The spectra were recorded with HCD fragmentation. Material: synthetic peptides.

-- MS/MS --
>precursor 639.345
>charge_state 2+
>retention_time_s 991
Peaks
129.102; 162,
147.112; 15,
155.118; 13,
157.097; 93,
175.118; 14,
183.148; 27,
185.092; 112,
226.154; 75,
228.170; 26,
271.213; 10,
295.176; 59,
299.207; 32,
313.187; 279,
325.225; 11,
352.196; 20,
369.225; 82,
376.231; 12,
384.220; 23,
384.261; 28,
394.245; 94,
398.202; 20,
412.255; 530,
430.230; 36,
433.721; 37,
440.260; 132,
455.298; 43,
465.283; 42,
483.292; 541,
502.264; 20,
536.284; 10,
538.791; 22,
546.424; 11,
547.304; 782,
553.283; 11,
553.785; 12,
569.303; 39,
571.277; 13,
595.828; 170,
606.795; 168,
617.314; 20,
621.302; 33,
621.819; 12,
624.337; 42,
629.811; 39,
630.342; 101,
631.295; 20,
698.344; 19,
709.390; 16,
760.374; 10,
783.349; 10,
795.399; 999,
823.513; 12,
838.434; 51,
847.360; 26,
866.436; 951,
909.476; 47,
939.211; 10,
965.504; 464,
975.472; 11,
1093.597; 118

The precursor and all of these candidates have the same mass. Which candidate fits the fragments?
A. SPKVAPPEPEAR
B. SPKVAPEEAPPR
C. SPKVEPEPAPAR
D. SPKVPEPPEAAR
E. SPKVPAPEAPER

Chosen: B (SPKVAPEEAPPR).

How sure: firm, 99%
Matched peaks:
- 157.10: a2
- 175.12: y1
- 185.09: b2
- 226.15: internal PK
- 228.17: internal KV
- 295.18: b3-H2O
- 299.21: internal KVA
- 313.19: b3
- 325.23: internal PKV
- 352.20: y3-NH3
- 369.23: y3
- 384.26: a4
- 394.25: b4-H2O
- 398.20: y7++
- 412.26: b4
- 433.72: y8++
- 440.26: y4
- 455.30: a5
- 465.28: b5-H2O
- 483.29: b5
- 538.79: y10-NH3++
- 547.30: y10++
- 569.30: y5
- 595.83: y11++
- 630.34: parent-H2O++
- 698.34: y6
- 709.39: b7
- 795.40: y7
- 838.43: b8
- 866.44: y8
- 909.48: b9
- 965.50: y9
- 1093.60: y10